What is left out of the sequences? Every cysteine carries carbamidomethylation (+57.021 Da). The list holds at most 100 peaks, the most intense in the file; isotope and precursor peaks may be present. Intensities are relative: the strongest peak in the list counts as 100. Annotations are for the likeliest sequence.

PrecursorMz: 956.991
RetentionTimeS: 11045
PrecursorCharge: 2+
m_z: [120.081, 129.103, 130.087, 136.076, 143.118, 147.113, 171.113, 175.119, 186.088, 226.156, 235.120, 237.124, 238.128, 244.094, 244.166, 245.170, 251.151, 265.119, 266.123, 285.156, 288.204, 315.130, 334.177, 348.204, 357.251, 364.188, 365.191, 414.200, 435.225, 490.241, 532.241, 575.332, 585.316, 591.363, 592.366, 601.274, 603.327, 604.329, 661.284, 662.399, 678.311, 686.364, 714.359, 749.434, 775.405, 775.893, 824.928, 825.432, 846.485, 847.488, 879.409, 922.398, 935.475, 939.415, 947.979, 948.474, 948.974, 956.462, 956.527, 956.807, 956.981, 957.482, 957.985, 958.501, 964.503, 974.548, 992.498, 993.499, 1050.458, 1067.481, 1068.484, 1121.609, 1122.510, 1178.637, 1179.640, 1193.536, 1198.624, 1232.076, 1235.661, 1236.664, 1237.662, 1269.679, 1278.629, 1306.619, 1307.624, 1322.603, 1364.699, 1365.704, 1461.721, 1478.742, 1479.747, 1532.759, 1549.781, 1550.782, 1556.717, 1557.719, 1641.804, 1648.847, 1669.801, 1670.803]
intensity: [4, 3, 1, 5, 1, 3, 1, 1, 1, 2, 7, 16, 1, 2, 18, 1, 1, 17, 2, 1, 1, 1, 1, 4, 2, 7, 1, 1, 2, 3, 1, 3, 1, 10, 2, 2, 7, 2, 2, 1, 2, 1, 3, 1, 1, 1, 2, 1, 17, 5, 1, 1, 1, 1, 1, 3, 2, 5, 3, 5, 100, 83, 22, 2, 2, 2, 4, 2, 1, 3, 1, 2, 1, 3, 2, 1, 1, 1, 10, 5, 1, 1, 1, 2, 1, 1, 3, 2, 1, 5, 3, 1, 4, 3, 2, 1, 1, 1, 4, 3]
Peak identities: prec(2+) (956.981), prec(2+) 13C (957.482), prec(2+) 13C2 (957.985), y2 (244.166), b2 (265.119), y8 (846.485), a2 (237.124), y12 (1235.661), y5 (591.363), internal PSAPHI (603.327), internal PH (235.120), b3 (364.188), y8 13C (847.488), Y immonium (136.076), y12 13C (1236.664), y14 (1478.742), b16 (1669.801), y15 (1549.781), internal PHI (348.204), F immonium (120.081), y13 (1364.699), y1-H2O (129.103), prec-NH3(2+) (948.474), y11 (1178.637), internal PSAPH (490.241), b16 13C (1670.803), b10 (1067.481), y15 13C (1550.782), y14 13C (1479.747), y1 (147.113), y9 (974.548), y2-H2O (226.156), b6 (678.311), y5 13C (592.366), prec-NH3(2+) 13C (948.974), y13 13C (1365.704), y3 (357.251), b15 (1556.717), b4 (435.225), internal NE (244.094), b6-NH3 (661.284), y16(2+) (824.928), b2 13C (266.123), internal PSAPHI 13C (604.329), y10 (1121.609), y11 13C (1179.640), b5-NH3 (532.241), y2 13C (245.170), prec-H2O(2+) (947.979), y6 (662.399), internal AN (186.088), internal VAN (285.156), b15 13C (1557.719), a2 13C (238.128), b13 (1322.603), b10-NH3 (1050.458), b10 13C (1068.484), internal VA (171.113), internal VA-CO (143.118), b9 (939.415), b9-NH3 (922.398), internal ANE (315.130), y7 (749.434), y16(2+) 13C (825.432), y14-NH3 (1461.721), internal YVA (334.177), y1-NH3 (130.087), y12 13C2 (1237.662), a16 (1641.804), b3 13C (365.191), y16 (1648.847), y15-NH3 (1532.759), internal VANE (414.200), internal HI (251.151)
Top candidate: TYVANEGGFQPSAPHIPK - 0.99
Mods: none
Explained intensity: 90%
Measured neutral mass: 1911.967 Da
Cleavage: one end was not made by the enzyme
Stretches of unproven order: T1-Y2, P14-H15

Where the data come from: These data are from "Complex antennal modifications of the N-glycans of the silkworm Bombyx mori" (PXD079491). Taxon: Bombyx mori. Sample details: extract: HILIC glycopeptide enrichment, trypsin in-solution digest. Proteolysis: trypsin. Tandem mass spectra were obtained on Q Exactive HF by means of HCD fragmentation.